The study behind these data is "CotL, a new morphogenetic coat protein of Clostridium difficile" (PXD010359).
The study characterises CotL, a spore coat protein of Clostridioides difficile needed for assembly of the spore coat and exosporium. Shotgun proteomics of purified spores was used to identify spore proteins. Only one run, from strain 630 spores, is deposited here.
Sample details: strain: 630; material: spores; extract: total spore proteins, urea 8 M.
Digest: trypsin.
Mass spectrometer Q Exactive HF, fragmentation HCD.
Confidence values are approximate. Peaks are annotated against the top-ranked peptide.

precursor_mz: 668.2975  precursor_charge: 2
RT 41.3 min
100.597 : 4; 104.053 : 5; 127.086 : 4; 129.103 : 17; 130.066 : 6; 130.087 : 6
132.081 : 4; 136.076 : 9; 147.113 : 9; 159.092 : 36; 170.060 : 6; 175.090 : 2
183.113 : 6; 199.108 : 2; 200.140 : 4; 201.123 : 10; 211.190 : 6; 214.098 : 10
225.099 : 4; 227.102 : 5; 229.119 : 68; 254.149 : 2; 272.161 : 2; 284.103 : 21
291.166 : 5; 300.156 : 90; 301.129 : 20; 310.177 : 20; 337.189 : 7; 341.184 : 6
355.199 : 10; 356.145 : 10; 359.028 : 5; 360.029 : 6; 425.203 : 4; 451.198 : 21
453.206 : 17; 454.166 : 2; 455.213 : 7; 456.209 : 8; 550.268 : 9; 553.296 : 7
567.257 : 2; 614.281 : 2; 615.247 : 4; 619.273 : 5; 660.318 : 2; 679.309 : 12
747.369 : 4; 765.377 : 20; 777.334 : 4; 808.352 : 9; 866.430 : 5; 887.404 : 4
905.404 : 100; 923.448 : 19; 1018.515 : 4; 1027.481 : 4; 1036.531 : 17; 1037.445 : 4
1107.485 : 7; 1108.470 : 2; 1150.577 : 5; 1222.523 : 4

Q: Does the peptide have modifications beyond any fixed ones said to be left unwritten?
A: Yes, as follows: deamidation on N2 and carbamidomethylation on C9.

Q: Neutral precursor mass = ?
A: 1334.580 Da, from (m/z − 1.00728) × 2.

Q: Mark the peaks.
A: 147.113 (y1) | 291.166 (y3) | 451.198 (y4) | 550.268 (y5) | 679.309 (y6) | 808.352 (y7) | 905.404 (y8) | 453.206 (y8 2+) | 1107.485 (y10) | 229.119 (b2) | 300.156 (b3) | 129.103 (y1-H2O) | 130.087 (y1-NH3) | 201.123 (a2) | 272.161 (a3) | 199.108 (internal-PE-CO) | 227.102 (internal-PE) | 356.145 (internal-PEE) | 455.213 (internal-PEEV) | 615.247 (internal-PEEVC(+57.02)) | 104.053 (imm(M))

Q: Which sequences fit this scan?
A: LN(+0.98)AMPEEVC(+57.02)SGK
Estimated confidence: 99%

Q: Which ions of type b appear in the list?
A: b2 and b3.